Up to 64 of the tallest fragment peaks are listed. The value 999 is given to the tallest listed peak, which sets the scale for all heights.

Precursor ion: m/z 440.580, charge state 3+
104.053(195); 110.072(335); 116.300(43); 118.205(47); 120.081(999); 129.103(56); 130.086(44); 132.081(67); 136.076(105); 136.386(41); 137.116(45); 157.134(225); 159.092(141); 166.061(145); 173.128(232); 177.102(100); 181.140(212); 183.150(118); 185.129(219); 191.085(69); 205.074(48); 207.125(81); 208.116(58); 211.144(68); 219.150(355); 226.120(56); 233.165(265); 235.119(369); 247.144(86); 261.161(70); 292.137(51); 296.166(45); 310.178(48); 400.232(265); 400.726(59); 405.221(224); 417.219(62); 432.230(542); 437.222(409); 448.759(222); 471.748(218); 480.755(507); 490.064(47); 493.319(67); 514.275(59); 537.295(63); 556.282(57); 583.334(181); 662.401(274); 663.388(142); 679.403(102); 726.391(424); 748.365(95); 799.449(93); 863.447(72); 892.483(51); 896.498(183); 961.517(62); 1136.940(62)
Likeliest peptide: VFIPHGLIM(+15.99)DR(+6.02) [0.99]
Modifications: oxidation on M9 and a heavy SILAC label on R11 | Calculated monoisotopic mass: 1318.7163 Da | Explained intensity: 61% | Backbone bonds with an ion: 7 of 10 | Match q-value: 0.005 | Order not shown by the fragments: V1-F2, G6-L7, I8-M9
What each peak is: imm M at 104.053 | imm H at 110.072 | imm F at 120.081 | y1 at 181.140 | internal-IP-CO at 183.150 | internal-PH-CO at 207.125 | internal-IP at 211.144 | a2 at 219.150 | internal-FI-CO at 233.165 | internal-PH at 235.119 | b2 at 247.144 | internal-FI at 261.161 | y2 at 296.166 | y7-CH4SO 2+ at 400.232 | internal-IPHG at 405.221 | y7 2+ at 432.230 | y8-H2O 2+ at 471.748 | y8 2+ at 480.755 | y9 2+ at 537.295 | y4 at 556.282 | y6 at 726.391 | y7-CH4SO at 799.449 | y7 at 863.447 | y8-CH4SO at 896.498

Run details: Biological source: Homo sapiens. Sample conditions: strain: SNU-1; material: cells; health: stomach cancer; fraction: fraction 7. Proteolytic enzyme: trypsin. MS2 spectra: HCD, acquired on Q Exactive.